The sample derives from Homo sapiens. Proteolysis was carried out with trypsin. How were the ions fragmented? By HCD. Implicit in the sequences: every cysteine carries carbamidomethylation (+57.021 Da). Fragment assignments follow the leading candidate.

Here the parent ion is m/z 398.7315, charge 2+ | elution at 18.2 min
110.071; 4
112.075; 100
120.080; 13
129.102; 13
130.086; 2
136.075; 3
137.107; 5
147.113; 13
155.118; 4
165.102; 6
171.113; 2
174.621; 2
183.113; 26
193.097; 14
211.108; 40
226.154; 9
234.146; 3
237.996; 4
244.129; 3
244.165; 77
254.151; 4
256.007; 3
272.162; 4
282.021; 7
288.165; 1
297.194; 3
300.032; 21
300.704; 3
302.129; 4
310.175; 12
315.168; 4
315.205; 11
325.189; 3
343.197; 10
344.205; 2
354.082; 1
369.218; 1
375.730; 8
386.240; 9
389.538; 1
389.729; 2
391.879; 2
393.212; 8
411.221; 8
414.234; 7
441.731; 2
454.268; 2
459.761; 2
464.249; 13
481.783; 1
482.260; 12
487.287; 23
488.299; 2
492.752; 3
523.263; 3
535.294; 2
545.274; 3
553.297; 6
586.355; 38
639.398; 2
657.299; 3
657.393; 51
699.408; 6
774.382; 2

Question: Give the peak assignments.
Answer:
m/z 147.113: y1 +K
m/z 244.165: y2 +P
m/z 315.205: y3 +A
m/z 386.240: y4 +A
m/z 487.287: y5 +T
m/z 586.355: y6 +V
m/z 657.393: y7 +A
m/z 211.108: b2 +(ac)-PA
m/z 310.175: b3 +V
m/z 411.221: b4 +T
m/z 482.260: b5 +A
m/z 553.297: b6 +A
m/z 129.102: y1-H2O
m/z 130.086: y1-NH3
m/z 226.154: y2-H2O
m/z 297.194: y3-H2O
m/z 193.097: b2-H2O
m/z 393.212: b4-H2O
m/z 464.249: b5-H2O
m/z 112.075: a1
m/z 183.113: a2
m/z 454.268: a5
m/z 389.729: prec-H2O 2+
m/z 171.113: int AV
m/z 244.129: int TAA
m/z 254.151: int AVT-H2O
m/z 272.162: int AVT
m/z 343.197: int AVTA

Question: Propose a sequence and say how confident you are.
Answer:
* (ac)-PAVTAAPK: firm

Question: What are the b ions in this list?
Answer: b2, b3, b4, b5 and b6.